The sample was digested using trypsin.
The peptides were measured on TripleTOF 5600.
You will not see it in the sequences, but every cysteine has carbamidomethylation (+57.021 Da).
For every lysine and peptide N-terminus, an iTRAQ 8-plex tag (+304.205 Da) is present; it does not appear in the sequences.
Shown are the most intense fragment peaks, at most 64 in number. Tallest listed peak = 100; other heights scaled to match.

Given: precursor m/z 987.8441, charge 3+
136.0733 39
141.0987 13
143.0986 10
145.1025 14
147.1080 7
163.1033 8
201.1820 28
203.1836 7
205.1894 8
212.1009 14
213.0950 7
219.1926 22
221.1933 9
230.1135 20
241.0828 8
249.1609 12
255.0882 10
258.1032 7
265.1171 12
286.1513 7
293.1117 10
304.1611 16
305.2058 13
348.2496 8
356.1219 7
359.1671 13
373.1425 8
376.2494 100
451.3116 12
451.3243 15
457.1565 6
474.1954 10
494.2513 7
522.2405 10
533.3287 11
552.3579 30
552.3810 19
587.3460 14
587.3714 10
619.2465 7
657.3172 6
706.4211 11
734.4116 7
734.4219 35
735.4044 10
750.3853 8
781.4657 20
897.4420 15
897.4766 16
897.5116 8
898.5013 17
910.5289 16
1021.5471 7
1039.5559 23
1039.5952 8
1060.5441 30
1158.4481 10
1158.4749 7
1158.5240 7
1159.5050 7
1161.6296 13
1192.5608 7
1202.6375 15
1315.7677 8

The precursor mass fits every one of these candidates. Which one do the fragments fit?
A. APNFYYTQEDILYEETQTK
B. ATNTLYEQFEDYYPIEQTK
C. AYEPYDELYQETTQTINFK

A, which is APNFYYTQEDILYEETQTK. Matching the b and y ions to the spectrum gives 11 for A, 3 for B and 2 for C.

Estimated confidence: 99%
Peak identities: y(1) +K 451.3243 | y(2) +T 552.3579 | y(4) +TQ 781.4657 | y(5) +E 910.5289 | y(6) +E 1039.5559 | y(7) +Y 1202.6375 | b(1) +A 376.2494 | b(3) +PN 587.3460 | b(4) +F 734.4116 | b(5) +Y 897.4766 | b(6) +Y 1060.5441 | y(6)-H2O 1021.5471 | a(1) 348.2496 | a(4) 706.4211 | imm(Y) 136.0733